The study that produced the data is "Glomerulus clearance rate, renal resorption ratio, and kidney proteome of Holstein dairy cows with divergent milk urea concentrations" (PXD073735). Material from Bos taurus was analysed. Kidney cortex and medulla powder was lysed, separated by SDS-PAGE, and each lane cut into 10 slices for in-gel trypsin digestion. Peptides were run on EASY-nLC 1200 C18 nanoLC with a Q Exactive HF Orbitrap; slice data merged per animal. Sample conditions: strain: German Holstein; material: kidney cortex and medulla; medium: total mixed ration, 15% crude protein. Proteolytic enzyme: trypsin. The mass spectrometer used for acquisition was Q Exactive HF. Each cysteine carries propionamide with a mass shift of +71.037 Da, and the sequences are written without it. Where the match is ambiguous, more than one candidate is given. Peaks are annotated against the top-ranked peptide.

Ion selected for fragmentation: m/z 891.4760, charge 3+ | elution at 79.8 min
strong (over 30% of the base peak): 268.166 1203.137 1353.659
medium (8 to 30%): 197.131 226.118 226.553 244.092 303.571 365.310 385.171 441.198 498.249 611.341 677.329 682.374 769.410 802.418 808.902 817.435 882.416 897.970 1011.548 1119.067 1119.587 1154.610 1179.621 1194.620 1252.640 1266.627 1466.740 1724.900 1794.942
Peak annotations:
| m/z | ion |
|---|---|
| 817.435 | y7 |
| 1179.621 | y10 |
| 1266.627 | y11 |
| 1353.659 | y12 |
| 677.329 | y12++ |
| 1466.740 | y13 |
| 1794.942 | y17 |
| 897.970 | y17++ |
| 1119.067 | y21++ |
| 1154.610 | y22++ |
| 1203.137 | y23++ |
| 802.418 | y23+++ |
| 268.166 | b3 |
| 1194.620 | y23-NH3++ |
| 385.171 | internal PASE |
| 611.341 | internal PASELL |
ID: APVPASELLASGILSSSQFEQLKDGK
Certainty: probable
Runners-up: -
PTMs: none; Elemental formula: C118H194N30O40; Matched intensity: 64%; Bonds covered: 9 of 25; Source protein: Plectin (PLEC, A0A3Q1MRS3); Residues: 3475-3500; Protein's organism: Bos taurus